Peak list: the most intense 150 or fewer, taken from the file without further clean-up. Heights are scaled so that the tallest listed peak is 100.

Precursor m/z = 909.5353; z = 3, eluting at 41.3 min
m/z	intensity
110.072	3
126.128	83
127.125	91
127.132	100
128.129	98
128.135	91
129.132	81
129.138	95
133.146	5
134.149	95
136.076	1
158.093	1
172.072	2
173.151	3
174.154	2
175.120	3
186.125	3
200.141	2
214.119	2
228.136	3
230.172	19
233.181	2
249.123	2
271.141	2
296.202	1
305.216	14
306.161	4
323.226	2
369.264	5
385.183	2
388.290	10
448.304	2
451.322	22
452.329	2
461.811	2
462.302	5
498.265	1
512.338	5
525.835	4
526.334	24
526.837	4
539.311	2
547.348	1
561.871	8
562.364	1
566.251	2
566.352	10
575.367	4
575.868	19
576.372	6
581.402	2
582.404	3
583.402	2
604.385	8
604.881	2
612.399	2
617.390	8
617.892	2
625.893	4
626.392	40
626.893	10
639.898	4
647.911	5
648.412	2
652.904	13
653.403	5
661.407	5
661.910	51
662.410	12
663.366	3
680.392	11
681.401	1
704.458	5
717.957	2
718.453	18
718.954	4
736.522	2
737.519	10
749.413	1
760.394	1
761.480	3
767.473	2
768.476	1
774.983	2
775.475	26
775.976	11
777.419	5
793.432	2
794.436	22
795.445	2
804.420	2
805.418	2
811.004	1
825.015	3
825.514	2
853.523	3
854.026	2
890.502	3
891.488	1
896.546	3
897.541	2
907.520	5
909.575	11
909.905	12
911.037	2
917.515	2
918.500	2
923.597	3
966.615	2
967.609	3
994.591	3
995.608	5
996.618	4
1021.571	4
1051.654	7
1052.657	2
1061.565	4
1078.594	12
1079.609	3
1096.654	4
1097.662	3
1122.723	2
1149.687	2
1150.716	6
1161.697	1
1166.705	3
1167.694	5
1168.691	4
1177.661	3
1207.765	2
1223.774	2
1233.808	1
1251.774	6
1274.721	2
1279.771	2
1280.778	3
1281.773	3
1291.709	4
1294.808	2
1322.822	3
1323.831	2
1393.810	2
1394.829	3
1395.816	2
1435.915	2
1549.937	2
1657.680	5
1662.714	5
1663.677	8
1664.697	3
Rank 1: [+304.2071]-K[+304.2071]WQVTAINVGNINNDK[+304.2071]
Reliability: very strong
PTMs: a TMTpro tag on the N-terminus, a TMTpro tag on K1 and a TMTpro tag on K16 | Chemical formula: C103[13C]21H203N27[15N]6O34 | Calculated mass: 2725.5697 Da | Matched intensity: 82% | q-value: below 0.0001
Peak identities: {"126.13": "tag reporter", "127.13": "tag reporter", "127.13": "tag reporter", "128.13": "tag reporter", "128.14": "tag reporter", "129.13": "tag reporter", "129.14": "tag reporter", "133.15": "tag reporter", "134.15": "tag reporter", "172.07": "internal GN", "186.13": "internal NV-CO", "200.14": "internal QV-CO", "214.12": "internal NV", "228.14": "internal QV", "271.14": "internal NVG", "305.22": "intact tag", "369.26": "b1^2+", "385.18": "internal NVGN", "451.32": "y1", "452.33": "y1 isotope", "462.30": "b2^2+", "526.33": "b3^2+", "526.84": "b3^2+ isotope", "566.35": "y2", "575.87": "b4^2+", "576.37": "b4^2+ isotope", "617.39": "b5-H2O^2+", "617.89": "b5-H2O^2+ isotope", "626.39": "b5^2+", "626.89": "b5^2+ isotope", "652.90": "b6-H2O^2+", "653.40": "b6-H2O^2+ isotope", "661.91": "b6^2+", "662.41": "b6^2+ isotope", "663.37": "y3-NH3", "680.39": "y3", "681.40": "y3 isotope", "718.45": "b7^2+", "718.95": "b7^2+ isotope", "737.52": "b1", "775.48": "b8^2+", "775.98": "b8^2+ isotope", "777.42": "y4-NH3", "794.44": "y4", "795.45": "y4 isotope", "825.02": "b9^2+", "825.51": "b9^2+ isotope", "853.52": "b10^2+", "854.03": "b10^2+ isotope", "890.50": "y5-NH3", "907.52": "y5", "923.60": "b2", "1021.57": "y6", "1051.65": "b3", "1052.66": "b3 isotope", "1061.57": "y7-NH3", "1078.59": "y7", "1150.72": "b4", "1177.66": "y8", "1223.77": "a5", "1251.77": "b5", "1291.71": "y9", "1322.82": "b6", "1323.83": "b6 isotope", "1435.92": "b7", "1549.94": "b8"}

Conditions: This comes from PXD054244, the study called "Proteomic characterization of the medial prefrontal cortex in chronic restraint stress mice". Sampled organism(s): Mus musculus. The sample: material: medial prefrontal cortex. Digestion protease: trypsin. Instrument: Orbitrap Fusion Lumos.